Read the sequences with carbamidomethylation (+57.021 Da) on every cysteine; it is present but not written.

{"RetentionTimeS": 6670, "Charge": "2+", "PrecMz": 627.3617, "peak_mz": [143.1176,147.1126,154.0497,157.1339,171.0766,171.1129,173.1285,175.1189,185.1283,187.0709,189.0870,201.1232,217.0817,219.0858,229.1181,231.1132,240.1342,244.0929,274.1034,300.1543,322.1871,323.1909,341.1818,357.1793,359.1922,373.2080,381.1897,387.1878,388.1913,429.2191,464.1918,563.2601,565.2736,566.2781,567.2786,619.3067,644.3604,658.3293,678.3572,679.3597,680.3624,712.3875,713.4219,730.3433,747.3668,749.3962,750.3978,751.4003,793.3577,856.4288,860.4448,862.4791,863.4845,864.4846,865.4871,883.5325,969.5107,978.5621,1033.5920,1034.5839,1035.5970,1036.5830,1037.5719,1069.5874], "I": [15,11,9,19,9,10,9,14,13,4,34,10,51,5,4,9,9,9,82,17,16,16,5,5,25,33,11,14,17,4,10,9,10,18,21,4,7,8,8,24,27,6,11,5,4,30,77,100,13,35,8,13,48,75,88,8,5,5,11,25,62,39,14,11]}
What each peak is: [(147.1126, "y1"), (157.1339, "a2"), (185.1283, "b2"), (244.0929, "int. DAG"), (300.1543, "b3"), (357.1793, "int. LDAG"), (373.2080, "y3"), (713.4219, "y6"), (751.4003, "b8-NH3"), (864.4846, "b9-NH3"), (883.5325, "y8"), (978.5621, "b10"), (1069.5874, "y10")]
Suggested sequence: ALDAGILNIPEK
Posterior probability: 95%
Modified residues: none; Theoretical neutral mass: 1252.7027 Da; Precursor error: +4.9 ppm; Explained intensity: 24%; Backbone bonds with an ion: 7 of 11; Protein match: Cytochrome c domain-containing protein (Bd3207, Q6MIF2); Position in protein: 261-272; Measured neutral mass: 1252.709 Da; Stretches of unproven order: A1-L2, G5-I6, L7-I9

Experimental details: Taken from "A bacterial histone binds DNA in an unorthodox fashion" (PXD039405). Sample details: organism: Bdellovibrio bacteriovorus; material: cells; extract: whole cell extract; method: Q Exactive, HCD, 120 min gradient. The digesting enzyme was trypsin. Ions fragmented via HCD.